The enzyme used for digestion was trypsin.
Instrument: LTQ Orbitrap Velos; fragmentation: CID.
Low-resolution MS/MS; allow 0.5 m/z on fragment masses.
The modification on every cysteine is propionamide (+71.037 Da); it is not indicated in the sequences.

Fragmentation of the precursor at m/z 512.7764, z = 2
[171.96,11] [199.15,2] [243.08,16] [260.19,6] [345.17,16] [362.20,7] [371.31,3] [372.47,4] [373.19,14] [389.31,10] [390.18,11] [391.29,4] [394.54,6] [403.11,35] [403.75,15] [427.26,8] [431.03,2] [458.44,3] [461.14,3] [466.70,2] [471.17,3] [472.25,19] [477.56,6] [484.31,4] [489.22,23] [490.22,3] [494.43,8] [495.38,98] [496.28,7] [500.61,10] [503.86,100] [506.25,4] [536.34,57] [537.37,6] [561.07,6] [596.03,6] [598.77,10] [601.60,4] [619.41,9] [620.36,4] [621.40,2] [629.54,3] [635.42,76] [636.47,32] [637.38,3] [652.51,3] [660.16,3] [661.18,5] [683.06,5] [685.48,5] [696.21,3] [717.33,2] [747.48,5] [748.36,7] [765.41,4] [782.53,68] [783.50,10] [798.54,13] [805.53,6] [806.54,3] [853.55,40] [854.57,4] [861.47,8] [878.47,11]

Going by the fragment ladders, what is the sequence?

Given a precursor m/z of 512.7764 and a charge of 2+, the neutral mass equals 1023.538 Da.

We read the y series from the C-terminus, starting from water plus a proton (19.018):
y2 260.19: +241.17 = a gap that fits K/Q + L/I (order open)
y3 389.31: +129.12 = E
y4 536.34: +147.03 = F
y5 635.42: +99.08 = V
y6 782.53: +147.11 = F
y7 853.55: +71.02 = A
Remaining mass between the last y ion and MH+: 171.00 = a gap that fits G + N (order open)

b-ion series, N-terminus onward, starting at 1.007 (a proton):
b2 171.96: +170.95 = a gap that fits G + N (order open)
b3 243.08: +71.12 = A
b4 390.18: +147.10 = F
b5 489.22: +99.04 = V
b? 878.47: +389.25 = residues left unassigned
MH+ less water exceeds the last b ion by 128.06, corresponding to K/Q

Across the two ladders, b 878.47 to the complement of y 260.19: 113.11 = L/I

Result: <gap 170.95>AFVFEL(K/Q), incomplete where a mass is shown. Read L as L or I.

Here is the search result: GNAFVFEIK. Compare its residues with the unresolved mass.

The gap of 170.95 is GN, calculated 171.064.
Total: 1023.539 Da calculated, 1023.538 Da from the precursor.

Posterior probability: 99%
Peak labels:
260.19	y2
389.31	y3
536.34	y4
635.42	y5
782.53	y6
853.55	y7
427.26	y7++
484.31	y8++
171.96	b2
243.08	b3
390.18	b4
489.22	b5
878.47	b8
371.31	y3-H2O
373.19	b4-NH3
471.17	b5-H2O
472.25	b5-NH3
748.36	b7-NH3
861.47	b8-NH3
362.20	a4
503.86	p-H2O++
391.29	b4 M+1
490.22	b5 M+1
537.37	y4 M+1
636.47	y5 M+1
783.50	y6 M+1
854.57	y7 M+1